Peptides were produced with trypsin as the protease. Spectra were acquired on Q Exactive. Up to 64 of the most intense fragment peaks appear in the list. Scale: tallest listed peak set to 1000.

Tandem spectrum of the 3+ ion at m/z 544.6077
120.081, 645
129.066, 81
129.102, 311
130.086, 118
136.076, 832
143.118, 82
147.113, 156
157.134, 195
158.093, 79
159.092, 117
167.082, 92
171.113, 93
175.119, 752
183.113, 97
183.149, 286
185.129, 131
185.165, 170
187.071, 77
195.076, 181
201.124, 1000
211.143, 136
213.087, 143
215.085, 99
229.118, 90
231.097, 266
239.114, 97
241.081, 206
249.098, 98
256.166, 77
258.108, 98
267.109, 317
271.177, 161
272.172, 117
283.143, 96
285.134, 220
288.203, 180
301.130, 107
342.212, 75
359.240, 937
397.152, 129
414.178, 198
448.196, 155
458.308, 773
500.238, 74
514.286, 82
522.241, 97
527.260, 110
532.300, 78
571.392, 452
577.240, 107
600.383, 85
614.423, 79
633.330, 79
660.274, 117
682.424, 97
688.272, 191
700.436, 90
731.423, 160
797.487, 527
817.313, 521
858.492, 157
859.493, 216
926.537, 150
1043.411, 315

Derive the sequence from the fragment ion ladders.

Charge 3+ and m/z 544.6077 put the neutral mass of the precursor at 1630.801 Da.

y series | from C-terminus | start H2O + H+ (19.018):
y1 175.119: +156.101 = R
y2 288.203: +113.084 = L/I
y3 359.240: +71.037 = A
y4 458.308: +99.068 = V
y5 571.392: +113.084 = L/I
y6 700.436: +129.044 = E
y7 797.487: +97.051 = P
y8 926.537: +129.050 = E
Mass difference, last y ion to MH+: 705.27 = an open gap

These steps get as far as {705.27}EPELVALR, leaving the gaps open. Read L as L or I.

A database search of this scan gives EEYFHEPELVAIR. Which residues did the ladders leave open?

The gap of 705.27 is EEYFH, calculated 705.276.
The peptide's calculated mass is 1630.799 Da.

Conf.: 0.99
Labelled peaks:
120.08 → imm. F
136.08 → imm. Y
143.12 → internal-VA-CO
157.13 → internal-AI-CO
158.09 → y1-NH3
171.11 → internal-VA
175.12 → y1
185.13 → internal-AI
231.10 → a2
239.11 → internal-HE-CO
241.08 → b2-H2O
249.10 → internal-HE-H2O
267.11 → internal-HE
271.18 → y2-NH3
285.13 → internal-FH
288.20 → y2
342.21 → y3-NH3
359.24 → y3
414.18 → internal-FHE
448.20 → internal-YFH
458.31 → y4
532.30 → y9^2
571.39 → y5
577.24 → internal-EYFH
682.42 → y6-H2O
688.27 → b5-H2O
700.44 → y6
797.49 → y7
817.31 → b6-H2O
926.54 → y8
1043.41 → b8-H2O